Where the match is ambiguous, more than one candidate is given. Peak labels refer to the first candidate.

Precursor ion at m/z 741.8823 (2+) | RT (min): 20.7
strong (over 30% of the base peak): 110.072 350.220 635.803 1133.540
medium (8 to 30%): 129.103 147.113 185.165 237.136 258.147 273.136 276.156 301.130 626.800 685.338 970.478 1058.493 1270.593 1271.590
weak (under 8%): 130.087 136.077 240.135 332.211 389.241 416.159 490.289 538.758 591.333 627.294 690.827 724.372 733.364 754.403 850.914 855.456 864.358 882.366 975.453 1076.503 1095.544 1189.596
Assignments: y1 (147.113), y2 (276.156), y3 (389.241), y4 (490.289), y5 (591.333), y6 (754.403), y7 (855.456), y8 (970.478), y9 (1133.540), y10 (1270.593), y10^2 (635.803), y11^2 (685.338), b3 (350.220), y1-H2O (129.103), y1-NH3 (130.087), y2-H2O (258.147), y10-H2O^2 (626.800), y10-NH3^2 (627.294), b3-H2O (332.211), b8-H2O (975.453), b9-H2O (1076.503), b9-H2O^2 (538.758), b10-H2O (1189.596), a2 (185.165), parent-NH3^2 (733.364), int(VH) (237.136), int(HY-CO) (273.136), int(HY) (301.130), int(HYD) (416.159), Imm-H (110.072), Imm-Y (136.077), y10 isotope (1271.590)
ID: LVHYDTYTTIEK
Confidence in the match: 99%
Modified residues: none; Formula: C68H103N15O22; Matched intensity: 92%; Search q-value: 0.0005; From protein: DRTGG domain-containing protein (SAMN02745219_01242, A0A1M6EMC6); Position in protein: 301-312; Observed mass: 1481.750 Da; Order not fixed by the main ion series: none

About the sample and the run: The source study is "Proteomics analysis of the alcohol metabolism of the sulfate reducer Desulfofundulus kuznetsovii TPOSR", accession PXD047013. Taxon: Desulfofundulus sp. TPOSR. The enzyme used for digestion was trypsin. Acquired on Orbitrap Exploris 480 with HCD.